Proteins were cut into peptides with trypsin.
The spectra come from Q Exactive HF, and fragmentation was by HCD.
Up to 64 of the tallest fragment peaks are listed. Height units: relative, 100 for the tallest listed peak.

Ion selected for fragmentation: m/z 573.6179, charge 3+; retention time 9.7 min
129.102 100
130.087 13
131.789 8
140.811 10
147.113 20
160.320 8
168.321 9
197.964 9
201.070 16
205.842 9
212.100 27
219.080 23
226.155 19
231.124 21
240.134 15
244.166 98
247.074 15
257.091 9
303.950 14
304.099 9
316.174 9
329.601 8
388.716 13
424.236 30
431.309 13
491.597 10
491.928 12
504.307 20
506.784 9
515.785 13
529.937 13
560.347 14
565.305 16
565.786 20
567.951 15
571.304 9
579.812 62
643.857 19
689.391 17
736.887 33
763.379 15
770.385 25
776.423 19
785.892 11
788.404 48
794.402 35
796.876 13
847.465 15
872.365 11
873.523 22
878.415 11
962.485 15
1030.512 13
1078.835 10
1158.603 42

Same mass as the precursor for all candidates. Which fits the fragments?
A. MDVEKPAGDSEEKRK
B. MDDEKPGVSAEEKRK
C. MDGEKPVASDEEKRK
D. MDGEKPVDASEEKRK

Answer D: MDGEKPVDASEEKRK. The b and y ion matches total 9 for A, 10 for B, 12 for C and 17 for D.

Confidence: high, 99%
Matched peaks:
m/z 129.10: y1-H2O
m/z 130.09: y1-NH3
m/z 147.11: y1
m/z 219.08: a2
m/z 226.16: int(KP)
m/z 247.07: b2
m/z 304.10: b3
m/z 388.72: y6++
m/z 424.24: y7++
m/z 431.31: y3
m/z 491.60: y13+++
m/z 491.93: y13+++ isotope
m/z 529.94: y14+++
m/z 560.35: y4
m/z 567.95: p-NH3+++
m/z 571.30: y10-NH3++
m/z 579.81: y10++
m/z 643.86: y11++
m/z 689.39: y5
m/z 736.89: y13++
m/z 776.42: y6
m/z 785.89: y14-NH3++
m/z 794.40: y14++
m/z 847.47: y7
m/z 872.37: b8
m/z 962.49: y8
m/z 1158.60: y10